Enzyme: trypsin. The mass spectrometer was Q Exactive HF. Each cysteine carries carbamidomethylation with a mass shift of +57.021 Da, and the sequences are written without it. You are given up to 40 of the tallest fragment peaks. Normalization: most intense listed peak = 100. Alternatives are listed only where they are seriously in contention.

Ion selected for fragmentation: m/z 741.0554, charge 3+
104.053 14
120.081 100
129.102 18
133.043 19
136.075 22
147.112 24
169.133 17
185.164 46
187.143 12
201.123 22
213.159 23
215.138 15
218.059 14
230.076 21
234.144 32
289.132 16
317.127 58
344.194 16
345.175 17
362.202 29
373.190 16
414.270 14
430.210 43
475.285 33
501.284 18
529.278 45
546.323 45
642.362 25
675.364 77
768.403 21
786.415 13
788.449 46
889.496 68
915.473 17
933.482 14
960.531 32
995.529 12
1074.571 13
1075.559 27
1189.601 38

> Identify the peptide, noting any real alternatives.
LVCGVIGSFVNDATLEALQSK
Confidence: very high, 99%

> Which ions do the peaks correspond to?
120.081 [immonium F]; 675.364 [y6]; 889.496 [y8]; 317.127 [internal VCG]; 788.449 [y7]; 185.164 [a2]; 529.278 [b5]; 546.323 [y5]; 430.210 [b4]; 1189.601 [y11]; 475.285 [y4]; 234.144 [y2]; 960.531 [y9]; 362.202 [y3]; 1075.559 [y10]; 642.362 [b6]; 147.112 [y1]; 213.159 [b2]; 230.076 [internal ND]; 768.403 [b8-H2O]; 133.043 [immonium C(cam)]; 129.102 [y1-H2O]; 501.284 [a5]; 915.473 [b9-H2O]; 345.175 [y3-NH3]; 344.194 [y3-H2O]; 373.190 [b3]; 215.138 [internal TL]; 218.059 [internal CG]; 933.482 [b9]; 786.415 [b8]; 187.143 [internal TL-CO]

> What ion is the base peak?
m/z 120.081, ion immonium F, the immonium ion of phenylalanine.